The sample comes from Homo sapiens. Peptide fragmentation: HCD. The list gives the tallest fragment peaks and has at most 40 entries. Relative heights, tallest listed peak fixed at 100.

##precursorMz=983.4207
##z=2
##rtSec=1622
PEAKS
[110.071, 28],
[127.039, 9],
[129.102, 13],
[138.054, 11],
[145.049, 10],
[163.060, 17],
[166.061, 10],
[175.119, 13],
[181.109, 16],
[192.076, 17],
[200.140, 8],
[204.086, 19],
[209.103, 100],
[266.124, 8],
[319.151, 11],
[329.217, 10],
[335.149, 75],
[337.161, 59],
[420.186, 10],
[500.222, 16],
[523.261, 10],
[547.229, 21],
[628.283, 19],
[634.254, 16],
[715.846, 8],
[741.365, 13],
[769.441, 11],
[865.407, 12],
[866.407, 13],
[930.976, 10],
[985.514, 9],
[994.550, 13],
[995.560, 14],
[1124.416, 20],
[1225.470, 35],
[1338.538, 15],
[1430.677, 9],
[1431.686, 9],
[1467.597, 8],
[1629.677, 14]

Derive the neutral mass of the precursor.
1964.827 Da, i.e. (m/z − 1.00728) × 2.

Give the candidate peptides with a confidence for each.
AHQYQITGC[Carbamidomethyl]C[Carbamidomethyl]LSPDC[Carbamidomethyl]R - 99%

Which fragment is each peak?
  175.12 y1+ +R
  335.15 y2+ +C[Carbamidomethyl]
  547.23 y4+ +PD
  634.25 y5+ +S
  1124.42 y9+
  1225.47 y10+ +T
  1338.54 y11+ +I
  1629.68 y13+ +YQ
  209.10 b2+ +AH
  337.16 b3+ +Q
  500.22 b4+ +Y
  628.28 b5+ +Q
  741.37 b6+ +I
  319.15 b3-H2O+
  181.11 a2+
  266.12 HQ internal
  420.19 QYQ internal
  110.07 imm(H)

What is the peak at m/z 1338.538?
m/z 1338.538 is y11+: the last 11 residues (ITGCCLSPDCR), charge 1+.

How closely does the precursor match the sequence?
The calculated m/z is 983.4218, so the error is -1.2 ppm.

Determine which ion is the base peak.
m/z 209.103 corresponds to b2+, i.e. the first 2 residues (AH), charge 1+.